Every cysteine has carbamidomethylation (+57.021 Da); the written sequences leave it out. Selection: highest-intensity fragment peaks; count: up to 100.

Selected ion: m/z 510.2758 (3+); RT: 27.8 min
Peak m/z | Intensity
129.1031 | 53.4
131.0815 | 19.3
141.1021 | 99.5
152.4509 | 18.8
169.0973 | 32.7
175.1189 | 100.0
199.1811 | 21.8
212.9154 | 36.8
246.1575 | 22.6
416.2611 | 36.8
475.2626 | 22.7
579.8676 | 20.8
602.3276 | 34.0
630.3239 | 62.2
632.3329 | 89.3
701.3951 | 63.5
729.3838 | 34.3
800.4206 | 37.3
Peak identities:
175.1189	y1
141.1021	internal-PA-CO
632.3329	y6
701.3951	a7
630.3239	b6
800.4206	y8
416.2611	y4
729.3838	b7
602.3276	a6
169.0973	internal-PA
246.1575	y2
131.0815	a2
Hits: {"TGDRTVVPASEAVAR": "fairly high, 90%"}
Mods: none; Mass error: +3.3 ppm; Bonds covered: 6 of 14; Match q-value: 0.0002; Precursor neutral mass: 1527.806 Da; Order not fixed by the main ion series: T1-V6, P8-A9, S10-E11, A12-V13

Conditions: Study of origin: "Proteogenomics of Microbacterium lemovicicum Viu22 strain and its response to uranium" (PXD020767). The analysed material came from Microbacterium sp. LEw-1055. Conditions of this sample: strain: Viu22. Cleaved with trypsin. The mass spectrometer was Q Exactive HF.